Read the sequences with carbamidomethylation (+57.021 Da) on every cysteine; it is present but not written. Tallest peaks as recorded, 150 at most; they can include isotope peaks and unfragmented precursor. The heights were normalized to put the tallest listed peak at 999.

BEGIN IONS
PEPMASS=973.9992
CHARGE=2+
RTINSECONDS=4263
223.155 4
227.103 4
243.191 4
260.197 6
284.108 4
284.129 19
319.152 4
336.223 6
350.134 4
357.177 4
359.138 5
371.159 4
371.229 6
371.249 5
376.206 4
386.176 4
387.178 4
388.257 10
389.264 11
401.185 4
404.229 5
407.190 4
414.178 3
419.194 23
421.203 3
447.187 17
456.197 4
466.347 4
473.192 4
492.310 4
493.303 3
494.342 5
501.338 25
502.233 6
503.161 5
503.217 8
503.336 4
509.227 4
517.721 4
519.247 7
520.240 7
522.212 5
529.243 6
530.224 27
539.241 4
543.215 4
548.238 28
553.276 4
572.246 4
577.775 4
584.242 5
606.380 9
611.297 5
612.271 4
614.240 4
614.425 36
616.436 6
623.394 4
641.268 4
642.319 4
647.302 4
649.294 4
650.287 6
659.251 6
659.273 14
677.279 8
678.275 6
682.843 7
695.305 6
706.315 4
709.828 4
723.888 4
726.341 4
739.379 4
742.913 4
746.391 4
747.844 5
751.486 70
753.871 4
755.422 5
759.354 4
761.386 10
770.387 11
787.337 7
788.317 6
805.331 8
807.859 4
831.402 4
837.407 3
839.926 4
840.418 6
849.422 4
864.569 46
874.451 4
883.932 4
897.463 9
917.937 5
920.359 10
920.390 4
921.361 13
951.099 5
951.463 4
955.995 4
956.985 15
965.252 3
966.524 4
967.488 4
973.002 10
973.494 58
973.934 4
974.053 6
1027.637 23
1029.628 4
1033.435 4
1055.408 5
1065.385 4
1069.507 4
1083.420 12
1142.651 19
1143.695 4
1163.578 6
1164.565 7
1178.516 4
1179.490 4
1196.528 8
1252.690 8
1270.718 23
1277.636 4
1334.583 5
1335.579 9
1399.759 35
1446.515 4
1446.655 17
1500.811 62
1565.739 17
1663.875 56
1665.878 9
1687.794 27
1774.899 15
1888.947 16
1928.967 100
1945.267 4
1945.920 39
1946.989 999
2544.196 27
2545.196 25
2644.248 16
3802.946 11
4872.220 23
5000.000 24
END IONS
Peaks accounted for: 260.197 (y2), 284.129 (b3), 371.229 (y3-NH3), 388.257 (y3), 419.194 (a4), 447.187 (b4), 501.338 (y4), 520.240 (a5), 529.243 (int DYIH), 530.224 (b5-H2O), 548.238 (b5), 614.425 (y5), 659.273 (b6-H2O), 677.279 (b6), 751.486 (y6), 787.337 (b7-H2O), 788.317 (b7-NH3), 805.331 (b7), 864.569 (y7), 920.359 (b8), 1027.637 (y8), 1083.420 (b9), 1142.651 (y9), 1178.516 (b10-H2O), 1179.490 (b10-NH3), 1196.528 (b10), 1252.690 (y10-H2O), 1270.718 (y10), 1399.759 (y11), 1446.655 (b12), 1500.811 (y12), 1663.875 (y13), 1687.794 (b14), 1774.899 (y14-H2O), 1946.989 (p)
Leading candidate: GPEYTEQDYIHLLQLK, probability 99%
Formula: C89H135N21O28
Monoisotopic mass: 1945.9785 Da
Precursor mass error: +2.7 ppm
Intensity explained: 66%
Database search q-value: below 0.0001
Order not fixed by the main ion series: G1-E3, L15-K16

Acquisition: In terms of species, the sample is from Adineta vaga. The proteins underwent trypsin digestion. Tandem mass spectra were obtained on timsTOF Pro.